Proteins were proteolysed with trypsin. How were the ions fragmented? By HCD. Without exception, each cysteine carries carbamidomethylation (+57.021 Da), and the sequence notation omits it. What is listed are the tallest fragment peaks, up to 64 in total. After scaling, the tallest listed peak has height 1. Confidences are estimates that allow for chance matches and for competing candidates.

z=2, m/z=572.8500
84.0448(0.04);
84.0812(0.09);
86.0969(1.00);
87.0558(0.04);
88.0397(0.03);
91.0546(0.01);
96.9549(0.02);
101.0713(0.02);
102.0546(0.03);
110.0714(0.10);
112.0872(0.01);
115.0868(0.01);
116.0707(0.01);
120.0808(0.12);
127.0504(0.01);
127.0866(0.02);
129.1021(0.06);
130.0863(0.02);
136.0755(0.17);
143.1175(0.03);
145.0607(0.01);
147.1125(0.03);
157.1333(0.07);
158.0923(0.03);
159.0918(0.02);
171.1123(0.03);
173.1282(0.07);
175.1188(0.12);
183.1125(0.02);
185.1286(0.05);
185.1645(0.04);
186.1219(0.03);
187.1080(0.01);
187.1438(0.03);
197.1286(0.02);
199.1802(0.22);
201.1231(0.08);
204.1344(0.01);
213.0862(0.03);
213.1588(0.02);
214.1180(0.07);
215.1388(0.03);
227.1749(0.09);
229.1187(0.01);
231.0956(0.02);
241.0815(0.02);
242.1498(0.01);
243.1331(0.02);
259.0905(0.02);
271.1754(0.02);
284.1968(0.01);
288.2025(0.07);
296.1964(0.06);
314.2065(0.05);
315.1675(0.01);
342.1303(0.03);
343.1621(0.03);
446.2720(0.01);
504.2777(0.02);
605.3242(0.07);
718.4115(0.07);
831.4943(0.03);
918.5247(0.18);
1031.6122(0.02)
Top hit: ILSLLTSEIR
Match confidence: 0.99
Could also be: n/a
PTMs: none
Formula: C51H93N13O16
Bonds covered: 8 of 9
Measured neutral mass: 1143.685 Da
Order not fixed by the main ion series: S7-E8
Ion assignments: 175.1188 is y1 | 288.2025 is y2 | 504.2777 is y4 | 605.3242 is y5 | 718.4115 is y6 | 831.4943 is y7 | 918.5247 is y8 | 1031.6122 is y9 | 227.1749 is b2 | 314.2065 is b3 | 158.0923 is y1-NH3 | 271.1754 is y2-NH3 | 296.1964 is b3-H2O | 199.1802 is a2 | 173.1282 is internal-LS-CO | 183.1125 is internal-LS-H2O | 187.1438 is internal-LT-CO | 197.1286 is internal-LT-H2O | 201.1231 is internal-LS | 215.1388 is internal-LT | 243.1331 is internal-EI | 84.0448 is E-H2O immonium | 86.0969 is L/I immonium | 102.0546 is E immonium | 112.0872 is R-NH3 immonium